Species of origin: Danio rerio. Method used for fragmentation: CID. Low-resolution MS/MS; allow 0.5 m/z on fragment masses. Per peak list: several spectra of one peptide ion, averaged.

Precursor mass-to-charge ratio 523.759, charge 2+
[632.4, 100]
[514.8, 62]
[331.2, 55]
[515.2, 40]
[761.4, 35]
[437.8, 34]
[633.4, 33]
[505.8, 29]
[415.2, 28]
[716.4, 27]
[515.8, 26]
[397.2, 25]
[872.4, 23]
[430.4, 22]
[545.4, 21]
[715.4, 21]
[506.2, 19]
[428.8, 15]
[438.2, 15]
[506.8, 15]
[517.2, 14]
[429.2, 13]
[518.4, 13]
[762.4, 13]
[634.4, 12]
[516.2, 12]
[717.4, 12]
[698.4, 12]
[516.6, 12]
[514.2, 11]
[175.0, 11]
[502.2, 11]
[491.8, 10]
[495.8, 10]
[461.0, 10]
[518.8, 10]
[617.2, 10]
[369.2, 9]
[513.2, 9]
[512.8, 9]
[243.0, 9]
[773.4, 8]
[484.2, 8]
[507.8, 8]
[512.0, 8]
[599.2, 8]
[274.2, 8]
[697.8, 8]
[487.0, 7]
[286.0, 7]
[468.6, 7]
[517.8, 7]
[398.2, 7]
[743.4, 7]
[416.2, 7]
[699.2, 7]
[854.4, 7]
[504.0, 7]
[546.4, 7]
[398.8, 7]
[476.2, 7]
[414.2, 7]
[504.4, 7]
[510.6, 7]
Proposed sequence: GDLESDVGVR (99%)
Mods: none; Explained intensity: 56%; Bonds covered: 8 of 9; Order taken from the database: G1-D2
Fragment matches: 274.2: y2, 331.2: y3, 397.2: b4-H2O, 415.2: b4, 416.2: b4 M+1, 430.4: y4, 437.8: y8²⁺, 484.2: b5-H2O, 502.2: b5, 514.8: precursor-H2O²⁺, 545.4: y5, 546.4: y5 M+1, 599.2: b6-H2O, 617.2: b6, 632.4: y6, 633.4: y6 M+1, 698.4: b7-H2O, 716.4: b7, 717.4: b7 M+1, 743.4: y7-H2O, 761.4: y7, 762.4: y7 M+1, 773.4: b8, 854.4: b9-H2O, 872.4: b9